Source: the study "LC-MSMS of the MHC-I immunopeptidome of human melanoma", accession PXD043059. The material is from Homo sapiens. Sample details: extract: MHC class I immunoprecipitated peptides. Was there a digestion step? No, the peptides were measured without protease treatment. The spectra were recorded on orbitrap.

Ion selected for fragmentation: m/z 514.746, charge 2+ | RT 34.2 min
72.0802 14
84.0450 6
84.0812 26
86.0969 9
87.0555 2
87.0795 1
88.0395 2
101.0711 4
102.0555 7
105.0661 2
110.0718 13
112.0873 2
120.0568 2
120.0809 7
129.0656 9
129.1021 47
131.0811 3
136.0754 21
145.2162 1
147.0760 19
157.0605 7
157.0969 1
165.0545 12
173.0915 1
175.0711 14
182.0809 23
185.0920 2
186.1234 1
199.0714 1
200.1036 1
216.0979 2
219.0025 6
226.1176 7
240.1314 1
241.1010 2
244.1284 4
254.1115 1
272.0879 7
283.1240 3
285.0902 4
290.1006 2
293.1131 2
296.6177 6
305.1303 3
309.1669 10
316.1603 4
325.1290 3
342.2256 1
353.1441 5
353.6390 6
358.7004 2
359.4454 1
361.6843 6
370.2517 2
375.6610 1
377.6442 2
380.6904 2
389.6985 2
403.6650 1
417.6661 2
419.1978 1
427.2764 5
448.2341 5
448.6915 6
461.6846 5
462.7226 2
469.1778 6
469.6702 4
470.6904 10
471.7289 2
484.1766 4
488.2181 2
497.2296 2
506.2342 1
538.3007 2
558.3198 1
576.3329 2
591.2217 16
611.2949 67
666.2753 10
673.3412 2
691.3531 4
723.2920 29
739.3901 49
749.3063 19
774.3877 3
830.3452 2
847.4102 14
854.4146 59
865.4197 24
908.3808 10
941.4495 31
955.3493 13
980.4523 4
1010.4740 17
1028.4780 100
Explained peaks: {"182.08": "y1", "285.09": "y2", "611.29": "y5", "739.39": "y6", "854.41": "y7", "941.45": "y8", "175.07": "b2", "290.10": "b3", "316.16": "b6++", "847.41": "b8", "361.68": "y6-NH3++", "419.20": "y7-NH3++", "157.06": "b2-H2O", "272.09": "b3-H2O", "147.08": "a2", "506.23": "p-NH3++", "1028.48": "p", "342.23": "internal KGR", "84.08": "imm(K-NH3)", "86.10": "imm(L/I)", "88.04": "imm(D)", "112.09": "imm(R-NH3)", "136.08": "imm(Y)"}
Proposed sequence: SSDKGRLCY
Match probability: 99%
Formula: C42H69N13O15S
Calculated mass: 1027.4757 Da
Bond coverage: 7 of 8
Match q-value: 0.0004
Neutral mass: 1027.477 Da
Order not shown by the fragments: G5-R6